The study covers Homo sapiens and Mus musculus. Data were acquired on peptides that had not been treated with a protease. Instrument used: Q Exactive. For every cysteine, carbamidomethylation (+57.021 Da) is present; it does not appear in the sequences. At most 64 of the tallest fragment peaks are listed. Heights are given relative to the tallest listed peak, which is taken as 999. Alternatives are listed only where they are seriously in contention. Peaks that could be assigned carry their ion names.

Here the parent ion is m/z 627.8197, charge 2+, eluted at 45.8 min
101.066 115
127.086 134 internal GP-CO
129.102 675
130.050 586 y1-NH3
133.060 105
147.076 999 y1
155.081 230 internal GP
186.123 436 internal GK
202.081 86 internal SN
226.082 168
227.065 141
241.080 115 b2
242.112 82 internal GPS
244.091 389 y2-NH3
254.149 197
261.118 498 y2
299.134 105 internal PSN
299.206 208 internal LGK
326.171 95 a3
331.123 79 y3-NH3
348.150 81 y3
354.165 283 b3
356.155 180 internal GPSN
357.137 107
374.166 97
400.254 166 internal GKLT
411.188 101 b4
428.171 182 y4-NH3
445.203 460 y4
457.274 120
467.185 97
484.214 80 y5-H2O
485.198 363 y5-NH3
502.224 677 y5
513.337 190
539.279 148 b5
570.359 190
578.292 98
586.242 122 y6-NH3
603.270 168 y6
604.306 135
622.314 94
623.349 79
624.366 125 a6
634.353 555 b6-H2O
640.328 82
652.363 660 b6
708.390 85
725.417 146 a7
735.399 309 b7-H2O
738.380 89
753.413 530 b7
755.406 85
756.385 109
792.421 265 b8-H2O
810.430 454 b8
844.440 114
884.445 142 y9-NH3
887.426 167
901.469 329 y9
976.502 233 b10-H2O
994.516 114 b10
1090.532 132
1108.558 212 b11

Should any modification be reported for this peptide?
Yes, it has cyclisation to pyroglutamate on the N-terminus.

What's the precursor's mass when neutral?
1253.625 Da, where the mass equals 2 times (m/z − 1.00728).

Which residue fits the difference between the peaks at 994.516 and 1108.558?
Gap 114.042: asparagine (N), residue mass 114.043.

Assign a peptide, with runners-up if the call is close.
[-17.0265]-QELGKLTGPSNQ [firm]

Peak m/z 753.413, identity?
m/z 753.413: b7, the first 7 residues (QELGKLT), charge 1+.

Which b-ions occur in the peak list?
b2, b3, b4, b5, b6, b7, b8, b10 and b11.